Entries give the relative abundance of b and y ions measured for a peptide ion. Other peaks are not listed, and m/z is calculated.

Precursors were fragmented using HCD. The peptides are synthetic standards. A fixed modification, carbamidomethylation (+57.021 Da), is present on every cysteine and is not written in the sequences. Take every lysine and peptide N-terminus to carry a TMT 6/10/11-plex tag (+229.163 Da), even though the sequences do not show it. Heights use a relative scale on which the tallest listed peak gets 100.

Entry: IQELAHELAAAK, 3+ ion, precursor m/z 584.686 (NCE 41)
343.2543	8	b1
376.2757	24	y1
447.3128	22	y2
461.2714	28	b6^2
471.3128	11	b2
484.7899	1	y7^2
518.3500	36	y3
525.7927	32	b7^2
582.3347	6	b8^2
589.3871	44	y4
600.3555	51	b3
617.8533	2	b9^2
702.4711	28	y5
713.4395	55	b4
784.4766	100	b5
831.5137	14	y6
921.5355	2	b6
968.5726	1	y7
1050.5781	1	b7

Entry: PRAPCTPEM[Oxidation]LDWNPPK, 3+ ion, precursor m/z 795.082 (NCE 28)
237.1679	2	y2^2
285.6943	43	y3^2
342.7157	4	y4^2
376.2757	25	y1
406.2260	2	b5^2
435.7554	2	y5^2
456.7498	2	b6^2
473.3285	30	y2
554.3612	1	b3
569.7975	11	b8^2
570.3813	100	y3
643.3152	16	b9^2
684.4242	29	y4
699.8572	12	b10^2
736.3763	2	y10^2
757.3707	67	b11^2
850.4103	19	b12^2
866.9155	3	y12^2
870.5035	12	y5
907.4318	69	b13^2
912.4923	6	b6
955.9582	5	b14^2
985.5305	6	y6
1513.7340	2	b11

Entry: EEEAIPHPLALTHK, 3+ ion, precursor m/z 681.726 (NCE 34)
257.1710	4	y2^2
307.6948	3	y3^2
359.2128	3	b1
364.2368	5	y4^2
376.2757	25	y1
399.7554	9	y5^2
456.2974	4	y6^2
488.2554	4	b2
504.8238	60	y7^2
513.3347	35	y2
518.2690	42	b7^2
566.7955	7	b8^2
614.3823	37	y3
617.2980	10	b3
621.8796	11	y9^2
623.3375	18	b9^2
658.8560	23	b10^2
688.3351	47	b4
715.3981	9	b11^2
727.4664	22	y4
765.9219	3	b12^2
798.5035	27	y5
801.4192	100	b5
898.4719	6	b6
911.5876	7	y6
1008.6403	39	y7
1035.5309	21	b7
1145.6992	3	y8
1242.7520	3	y9

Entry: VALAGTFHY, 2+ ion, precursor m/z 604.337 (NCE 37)
182.0812	1	y1
319.1401	56	y2
329.2386	22	b1
400.2757	30	b2
466.2085	4	y3
513.3598	42	b3
513.8004	3	b8^2
567.2562	1	y4
584.3969	37	b4
624.2776	2	y5
641.4184	50	b5
695.3148	3	y6
742.4661	100	b6
879.4359	2	y8
889.5345	36	b7